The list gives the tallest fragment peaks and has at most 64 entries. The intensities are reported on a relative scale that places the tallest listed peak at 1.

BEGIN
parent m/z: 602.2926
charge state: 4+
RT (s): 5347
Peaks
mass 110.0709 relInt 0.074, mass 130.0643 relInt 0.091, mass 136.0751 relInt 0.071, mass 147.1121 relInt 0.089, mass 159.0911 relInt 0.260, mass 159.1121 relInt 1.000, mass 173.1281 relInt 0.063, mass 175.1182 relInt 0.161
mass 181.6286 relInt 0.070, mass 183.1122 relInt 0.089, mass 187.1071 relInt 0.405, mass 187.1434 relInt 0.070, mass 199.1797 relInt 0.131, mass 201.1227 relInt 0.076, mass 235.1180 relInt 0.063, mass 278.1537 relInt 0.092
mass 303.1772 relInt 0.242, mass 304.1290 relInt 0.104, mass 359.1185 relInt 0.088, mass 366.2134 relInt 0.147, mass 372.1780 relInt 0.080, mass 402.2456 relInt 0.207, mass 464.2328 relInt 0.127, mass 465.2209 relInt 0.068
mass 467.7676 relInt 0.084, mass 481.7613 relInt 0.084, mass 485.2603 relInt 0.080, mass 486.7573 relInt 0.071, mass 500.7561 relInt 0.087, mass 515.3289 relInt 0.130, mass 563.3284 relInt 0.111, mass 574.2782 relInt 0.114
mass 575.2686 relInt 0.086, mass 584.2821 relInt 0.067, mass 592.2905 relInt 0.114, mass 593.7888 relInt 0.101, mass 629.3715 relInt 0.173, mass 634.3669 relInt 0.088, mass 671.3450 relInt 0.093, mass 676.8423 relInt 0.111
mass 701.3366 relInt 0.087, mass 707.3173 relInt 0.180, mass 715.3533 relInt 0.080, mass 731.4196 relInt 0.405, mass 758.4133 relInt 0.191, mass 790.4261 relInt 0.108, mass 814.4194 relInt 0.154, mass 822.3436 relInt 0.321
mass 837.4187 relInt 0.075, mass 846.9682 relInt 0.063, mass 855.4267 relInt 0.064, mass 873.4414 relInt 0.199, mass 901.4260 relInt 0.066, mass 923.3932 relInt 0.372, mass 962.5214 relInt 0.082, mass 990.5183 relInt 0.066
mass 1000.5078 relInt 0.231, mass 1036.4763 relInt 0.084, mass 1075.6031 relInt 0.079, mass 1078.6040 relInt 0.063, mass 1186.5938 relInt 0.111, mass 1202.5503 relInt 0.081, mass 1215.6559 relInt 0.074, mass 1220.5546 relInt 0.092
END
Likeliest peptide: SVVTEPHHIWPSLTDDQWMK, almost certain
Molecular formula: C109H160N28O32S
Precursor error: -2.5 ppm
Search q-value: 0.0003
Fragment matches:
* 159.1121 = a2
* 187.1071 = b2
* 923.3932 = y7
* 822.3436 = y6
* 159.0911 = immonium W
* 1000.5078 = b9
* 707.3173 = y5
* 464.2328 = y3
* 592.2905 = y4
* 574.2782 = y4-H2O
* 1186.5938 = b10
* 676.8423 = b12-H2O^2+
* 671.3450 = int PHHIW
* 278.1537 = y2
* 1220.5546 = y10
* 147.1121 = y1
* 183.1122 = int VT-H2O
* 359.1185 = int DDQ
* 500.7561 = b9^2+
* 575.2686 = y4-NH3
* 1036.4763 = y8
* 1202.5503 = y10-H2O
* 372.1780 = int PHH
* 485.2603 = int PHHI
* 201.1227 = int VT
* 110.0709 = immonium H
* 235.1180 = int PH
* 173.1281 = int VT-CO

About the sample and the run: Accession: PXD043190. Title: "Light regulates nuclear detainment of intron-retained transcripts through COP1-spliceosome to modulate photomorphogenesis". Sample organism: Arabidopsis thaliana. Sample conditions: genotype: DCS3 overexpression (HA tag); treatment: immunoprecipitation bait DCS3 (HA tag). The digestion used trypsin. Spectra were acquired by HCD fragmentation; the instrument was Orbitrap Fusion.